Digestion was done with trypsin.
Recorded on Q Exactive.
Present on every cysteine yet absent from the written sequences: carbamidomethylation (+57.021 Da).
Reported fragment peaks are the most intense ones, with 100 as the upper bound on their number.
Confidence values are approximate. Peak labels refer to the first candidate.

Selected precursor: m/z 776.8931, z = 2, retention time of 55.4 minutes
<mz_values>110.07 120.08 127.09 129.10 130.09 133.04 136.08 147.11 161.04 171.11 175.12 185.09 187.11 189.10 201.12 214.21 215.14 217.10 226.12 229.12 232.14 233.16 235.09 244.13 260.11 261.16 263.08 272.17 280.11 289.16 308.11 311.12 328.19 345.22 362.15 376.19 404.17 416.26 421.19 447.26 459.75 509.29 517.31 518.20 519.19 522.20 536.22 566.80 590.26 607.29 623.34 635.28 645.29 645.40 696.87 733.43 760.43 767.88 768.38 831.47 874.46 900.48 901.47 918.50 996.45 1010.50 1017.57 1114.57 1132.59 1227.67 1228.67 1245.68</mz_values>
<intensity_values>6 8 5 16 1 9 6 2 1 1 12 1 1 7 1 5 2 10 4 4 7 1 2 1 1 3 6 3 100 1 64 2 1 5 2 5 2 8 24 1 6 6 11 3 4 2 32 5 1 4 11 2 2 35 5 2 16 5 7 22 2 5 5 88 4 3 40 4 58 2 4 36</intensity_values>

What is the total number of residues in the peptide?
It contains 14 residues.

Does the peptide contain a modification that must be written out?
No, none to report.

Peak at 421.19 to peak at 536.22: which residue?
The spacing comes out at 115.03. That corresponds to aspartate (D), residue mass 115.03.

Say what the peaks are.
[(120.08, "imm. F"), (133.04, "a1"), (171.11, "int LG"), (175.12, "y1"), (187.11, "int VS"), (201.12, "int LD-CO"), (229.12, "int LD"), (232.14, "y2"), (233.16, "int FL-CO"), (244.13, "int DK"), (261.16, "int FL"), (280.11, "a2"), (308.11, "b2"), (328.19, "int LDV"), (345.22, "y3"), (376.19, "int FLD"), (416.26, "y4"), (421.19, "b3"), (459.75, "y9++"), (509.29, "y10++"), (517.31, "y5"), (518.20, "b4-H2O"), (536.22, "b4"), (566.80, "y11++"), (623.34, "y12++"), (635.28, "b5"), (645.40, "y6"), (696.87, "y13++"), (760.43, "y7"), (768.38, "precursor-NH3++"), (831.47, "y8"), (900.48, "y9-H2O"), (901.47, "y9-NH3"), (918.50, "y9"), (1017.57, "y10"), (1114.57, "y11-H2O"), (1132.59, "y11"), (1227.67, "y12-H2O"), (1245.68, "y12")]

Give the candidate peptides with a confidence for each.
1) CFLDVSADKTALGR (99%)

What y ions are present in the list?
y1, y2, y3, y4, y5, y6, y7, y8, y9, y10, y11, y12 and y13.

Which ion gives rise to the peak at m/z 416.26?
m/z 416.26: y4, the last 4 residues (ALGR), charge 1+.

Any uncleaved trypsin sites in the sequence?
The chain stayed uncut after K9, which makes 1.